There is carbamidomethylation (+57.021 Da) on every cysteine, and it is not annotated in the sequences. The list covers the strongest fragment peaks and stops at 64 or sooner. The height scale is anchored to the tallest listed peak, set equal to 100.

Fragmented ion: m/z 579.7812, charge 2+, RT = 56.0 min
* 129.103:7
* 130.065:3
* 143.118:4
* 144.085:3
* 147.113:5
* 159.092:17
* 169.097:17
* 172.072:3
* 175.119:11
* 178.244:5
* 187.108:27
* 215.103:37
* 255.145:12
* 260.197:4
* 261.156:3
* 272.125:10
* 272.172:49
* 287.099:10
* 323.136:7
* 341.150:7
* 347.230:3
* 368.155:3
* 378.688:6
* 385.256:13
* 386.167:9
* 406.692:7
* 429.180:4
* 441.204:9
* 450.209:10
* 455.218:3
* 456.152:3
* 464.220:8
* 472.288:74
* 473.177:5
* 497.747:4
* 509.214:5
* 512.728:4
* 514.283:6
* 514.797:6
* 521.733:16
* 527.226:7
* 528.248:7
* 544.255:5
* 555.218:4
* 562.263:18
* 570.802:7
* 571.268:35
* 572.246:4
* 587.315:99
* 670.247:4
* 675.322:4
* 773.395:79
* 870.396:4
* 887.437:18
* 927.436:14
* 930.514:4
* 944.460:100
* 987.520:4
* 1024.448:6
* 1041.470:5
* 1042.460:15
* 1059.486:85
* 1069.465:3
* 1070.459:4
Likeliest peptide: VN[Deamidated]GNWDSLPR [0.99]
PTMs: deamidation on N2
Monoisotopic mass: 1157.5465 Da
Bonds covered: 9 of 9
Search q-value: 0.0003
Neutral mass: 1157.548 Da
Marked peaks:
159.092 → imm W
172.072 → int GN
175.119 → y1
187.108 → a2
215.103 → b2
255.145 → y2-17
272.125 → b3
272.172 → y2
287.099 → int N[Deamidated]GN
368.155 → b4-18
378.688 → y6-17^2+
385.256 → y3
386.167 → b4
464.220 → y8-17^2+
472.288 → y4
473.177 → int N[Deamidated]GNW
521.733 → y9-17^2+
544.255 → a5
555.218 → b5-17
571.268 → prec-17^2+
572.246 → b5
587.315 → y5
670.247 → b6-17
773.395 → y6
887.437 → y7
927.436 → y8-17
944.460 → y8
1041.470 → y9-18
1042.460 → y9-17
1059.486 → y9

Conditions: Sample: Moorella thermoacetica ATCC 39073. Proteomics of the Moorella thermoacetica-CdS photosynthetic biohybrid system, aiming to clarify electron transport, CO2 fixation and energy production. Digestion was done with trypsin. Instrument used: Orbitrap Fusion Lumos. Fragmentation used: HCD.